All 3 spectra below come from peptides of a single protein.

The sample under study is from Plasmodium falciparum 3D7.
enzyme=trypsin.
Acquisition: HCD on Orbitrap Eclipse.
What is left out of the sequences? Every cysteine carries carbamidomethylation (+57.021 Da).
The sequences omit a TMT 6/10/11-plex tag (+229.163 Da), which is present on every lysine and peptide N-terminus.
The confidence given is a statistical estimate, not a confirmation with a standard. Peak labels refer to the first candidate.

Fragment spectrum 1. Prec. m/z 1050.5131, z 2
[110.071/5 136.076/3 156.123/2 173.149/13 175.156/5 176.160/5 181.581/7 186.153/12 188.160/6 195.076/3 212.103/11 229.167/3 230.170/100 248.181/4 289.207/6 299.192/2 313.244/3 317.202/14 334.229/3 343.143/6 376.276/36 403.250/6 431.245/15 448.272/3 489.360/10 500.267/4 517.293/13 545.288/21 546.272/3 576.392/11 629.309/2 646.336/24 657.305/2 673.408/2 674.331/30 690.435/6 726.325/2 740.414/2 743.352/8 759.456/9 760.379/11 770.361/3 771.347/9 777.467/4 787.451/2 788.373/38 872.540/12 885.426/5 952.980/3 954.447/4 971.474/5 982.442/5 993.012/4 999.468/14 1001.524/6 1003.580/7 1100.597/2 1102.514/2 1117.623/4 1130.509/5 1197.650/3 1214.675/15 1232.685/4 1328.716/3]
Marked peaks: y1 = 376.276; y2 = 489.360; y3 = 576.392; y4 = 690.435; b1 = 317.202; b2 = 431.245; b3 = 545.288; b4 = 674.331; b5 = 788.373; b6 = 885.426; b7 = 999.468; b8 = 1130.509; y4-NH3 = 673.408; y5-H3PO4 = 759.456; y6-H3PO4 = 872.540; y7-H3PO4 = 1003.580; y8-H3PO4 = 1117.623; y9-H3PO4 = 1214.675; y10-H3PO4 = 1328.716; b4-NH3 = 657.305; b5-H2O = 770.361; b5-NH3 = 771.347; b7-NH3 = 982.442; a1 = 289.207; a2 = 403.250; a3 = 517.293; a4 = 646.336; a5 = 760.379; a7 = 971.474; a8 = 1102.514; precursor-H3PO4^2 = 1001.524; internal NP = 212.103; internal PNM = 343.143; intact tag = 230.170
Candidates, best first:
- SNNENPNMLS[Phospho]NSLK: 99%

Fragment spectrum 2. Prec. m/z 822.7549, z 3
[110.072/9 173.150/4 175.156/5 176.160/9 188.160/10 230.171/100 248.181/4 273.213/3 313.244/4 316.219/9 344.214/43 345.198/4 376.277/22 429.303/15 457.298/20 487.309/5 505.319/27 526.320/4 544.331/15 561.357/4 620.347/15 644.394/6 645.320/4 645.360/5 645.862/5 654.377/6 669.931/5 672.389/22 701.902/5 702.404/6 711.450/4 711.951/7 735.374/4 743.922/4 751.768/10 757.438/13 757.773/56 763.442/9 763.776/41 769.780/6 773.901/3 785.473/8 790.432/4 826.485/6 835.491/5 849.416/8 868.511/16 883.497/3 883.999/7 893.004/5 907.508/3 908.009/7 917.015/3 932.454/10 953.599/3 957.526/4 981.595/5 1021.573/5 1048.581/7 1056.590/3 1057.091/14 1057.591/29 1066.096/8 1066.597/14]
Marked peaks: y1 = 376.277; y2 = 505.319; y3 = 620.347; y4 = 735.374; y5 = 849.416; b1 = 344.214; b2 = 457.298; b3 = 544.331; b4 = 672.389; b5 = 785.473; y2-H2O = 487.309; y6-H3PO4 = 932.454; y7-H3PO4^2 = 645.360; y8-H3PO4^2 = 701.902; b3-H2O = 526.320; b4-H2O = 654.377; b6-H3PO4 = 868.511; b7-H3PO4 = 981.595; b8-H3PO4^2 = 669.931; a1 = 316.219; a2 = 429.303; a4 = 644.394; intact tag = 230.171; y7-H3PO4^2+i = 645.862; y8-H3PO4^2+i = 702.404
Candidates, best first:
- NISQIT[Phospho]IKT[Phospho]NDDEK: 99%

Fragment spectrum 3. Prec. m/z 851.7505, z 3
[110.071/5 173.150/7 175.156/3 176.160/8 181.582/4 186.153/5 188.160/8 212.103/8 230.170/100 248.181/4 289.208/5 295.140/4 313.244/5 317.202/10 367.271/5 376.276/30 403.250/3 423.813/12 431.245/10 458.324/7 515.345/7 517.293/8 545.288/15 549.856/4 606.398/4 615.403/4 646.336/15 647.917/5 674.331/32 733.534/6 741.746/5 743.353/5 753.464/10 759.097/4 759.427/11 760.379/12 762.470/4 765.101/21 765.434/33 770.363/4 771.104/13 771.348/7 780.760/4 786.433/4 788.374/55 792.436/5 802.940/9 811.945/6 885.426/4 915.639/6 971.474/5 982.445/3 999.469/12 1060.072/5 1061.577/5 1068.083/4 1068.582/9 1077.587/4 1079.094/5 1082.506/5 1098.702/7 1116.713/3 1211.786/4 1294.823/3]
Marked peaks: y1 = 376.276; y2 = 733.534; y2^2 = 367.271; y3^2 = 423.813; b1 = 317.202; b2 = 431.245; b3 = 545.288; b4 = 674.331; b5 = 788.374; b6 = 885.426; b7 = 999.469; y4-H3PO4 = 915.639; y4-H3PO4^2 = 458.324; y5-H3PO4^2 = 515.345; b5-H2O = 770.363; b5-NH3 = 771.348; b7-NH3 = 982.445; b8-CH4SO = 1082.506; a1 = 289.208; a2 = 403.250; a3 = 517.293; a4 = 646.336; a5 = 760.379; a7 = 971.474; intact tag = 230.170
Candidates, best first:
- SNNENPNM[Oxidation]LS[Phospho]NS[Phospho]LKK: 99%

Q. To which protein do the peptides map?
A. CCAAT-box DNA binding protein subunit B (PF3D7_0618000, C6KT20).

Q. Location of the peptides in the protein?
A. SNNENPNMLSNSLK (90-103), SNNENPNMLSNSLKK (90-104), NISQITIKTNDDEK (442-455).

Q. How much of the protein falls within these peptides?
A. They cover 4% of the protein, 29 of its 795 residues.